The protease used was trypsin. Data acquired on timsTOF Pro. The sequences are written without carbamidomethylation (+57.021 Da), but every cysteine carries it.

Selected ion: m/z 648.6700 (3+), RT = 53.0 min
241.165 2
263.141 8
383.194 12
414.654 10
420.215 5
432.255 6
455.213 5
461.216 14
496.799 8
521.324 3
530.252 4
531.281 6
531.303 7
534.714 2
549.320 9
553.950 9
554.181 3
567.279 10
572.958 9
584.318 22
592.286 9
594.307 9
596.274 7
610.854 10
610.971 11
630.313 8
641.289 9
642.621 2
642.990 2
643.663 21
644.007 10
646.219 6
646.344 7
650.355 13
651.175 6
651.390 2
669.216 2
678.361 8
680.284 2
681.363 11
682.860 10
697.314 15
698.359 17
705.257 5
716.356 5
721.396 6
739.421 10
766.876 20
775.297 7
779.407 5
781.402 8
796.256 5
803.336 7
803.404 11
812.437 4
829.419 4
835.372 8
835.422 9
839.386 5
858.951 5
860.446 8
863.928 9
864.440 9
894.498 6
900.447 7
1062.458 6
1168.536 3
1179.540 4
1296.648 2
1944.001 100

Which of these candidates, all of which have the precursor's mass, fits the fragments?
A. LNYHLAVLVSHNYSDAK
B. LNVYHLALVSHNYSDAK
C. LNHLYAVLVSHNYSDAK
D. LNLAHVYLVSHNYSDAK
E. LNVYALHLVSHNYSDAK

Pick D, LNLAHVYLVSHNYSDAK.

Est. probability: 0.99
Ion assignments: 420.215 y4, 461.216 y8^2, 521.324 a5, 531.303 b5-H2O, 549.320 b5, 567.279 y10^2, 642.990 parent-NH3^3, 680.284 y6-NH3, 681.363 b12^2, 697.314 y6, 698.359 y12^2, 766.876 y13^2, 858.951 y15^2, 863.928 b15^2, 1944.001 parent